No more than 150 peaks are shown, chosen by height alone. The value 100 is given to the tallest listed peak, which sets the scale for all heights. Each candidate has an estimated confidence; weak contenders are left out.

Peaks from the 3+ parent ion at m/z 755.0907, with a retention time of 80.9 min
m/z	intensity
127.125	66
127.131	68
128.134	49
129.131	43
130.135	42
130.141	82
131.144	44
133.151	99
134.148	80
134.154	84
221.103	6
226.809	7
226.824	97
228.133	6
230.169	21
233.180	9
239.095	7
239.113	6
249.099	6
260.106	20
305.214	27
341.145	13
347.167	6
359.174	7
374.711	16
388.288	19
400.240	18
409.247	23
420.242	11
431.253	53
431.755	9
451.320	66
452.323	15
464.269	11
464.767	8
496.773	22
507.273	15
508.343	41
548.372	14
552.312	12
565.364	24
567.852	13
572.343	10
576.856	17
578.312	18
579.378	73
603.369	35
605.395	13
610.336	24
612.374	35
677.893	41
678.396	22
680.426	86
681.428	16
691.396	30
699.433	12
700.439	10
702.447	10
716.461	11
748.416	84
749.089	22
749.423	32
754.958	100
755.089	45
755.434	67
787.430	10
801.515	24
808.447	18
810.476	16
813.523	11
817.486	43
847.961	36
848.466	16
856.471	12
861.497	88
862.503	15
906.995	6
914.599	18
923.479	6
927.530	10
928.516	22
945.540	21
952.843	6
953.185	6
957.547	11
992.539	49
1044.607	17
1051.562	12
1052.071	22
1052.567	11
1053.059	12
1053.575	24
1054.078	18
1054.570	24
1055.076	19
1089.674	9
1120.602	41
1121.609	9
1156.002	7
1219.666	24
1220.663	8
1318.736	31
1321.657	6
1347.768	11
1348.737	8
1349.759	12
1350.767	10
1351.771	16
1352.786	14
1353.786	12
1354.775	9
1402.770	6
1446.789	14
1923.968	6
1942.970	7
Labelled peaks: y(1) +K(tmtpro) at 451.32, y(2) +G at 508.34, y(3) +A at 579.38, y(4) +T at 680.43, y(5) +H at 817.49, y(5)^2+ at 409.25, y(6) +Q at 945.54, y(7) +V at 1044.61, y(8)^2+ +V at 572.34, y(10) +MQ at 1402.77, b(2) +(tmtpro)-SD at 507.27, b(3) +A at 578.31, b(4) +L at 691.40, b(5) +G at 748.42, b(6) +L at 861.50, b(7) +M at 992.54, b(8) +Q at 1120.60, b(9) +V at 1219.67, b(10) +V at 1318.74, b(11) +Q at 1446.79, b(15)^2+ at 907.00, y(5)-H2O^2+ at 400.24, y(6)-H2O at 927.53, y(6)-NH3 at 928.52, y(6)-H2O^2+ at 464.27, precursor-H2O^3+ at 749.09, internal HT-H2O at 221.10, internal QV at 228.13, internal HT at 239.11, internal MQ at 260.11, internal MQV at 359.17, intact tag at 305.21, reporter at 127.13, reporter at 127.13, reporter at 128.13, reporter at 129.13, reporter at 130.14, reporter at 130.14, reporter at 131.14, reporter at 133.15, reporter at 134.15, reporter at 134.15, y(1) 13C at 452.32, y(6)-H2O^2+ 13C at 464.77, y(4) 13C at 681.43, precursor-H2O^3+ 13C at 749.42, b(6) 13C at 862.50, b(8) 13C at 1121.61, b(9) 13C at 1220.66
Putative peptide: (tmtpro)-SDALGLMQVVQHTAGK(tmtpro) (prob. 90%)
PTMs: a TMTpro tag on the N-terminus and a TMTpro tag on K16; Elemental formula: C86[13C]14H169N23[15N]4O29S; Calculated mass: 2262.2651 Da; Error: -6.6 ppm; Bonds covered: 14 of 15; Measured neutral mass: 2262.250 Da; Residues whose order the peaks leave open: S1-D2

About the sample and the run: Digestion: trypsin. The experiment used Orbitrap Fusion Lumos as its mass spectrometer.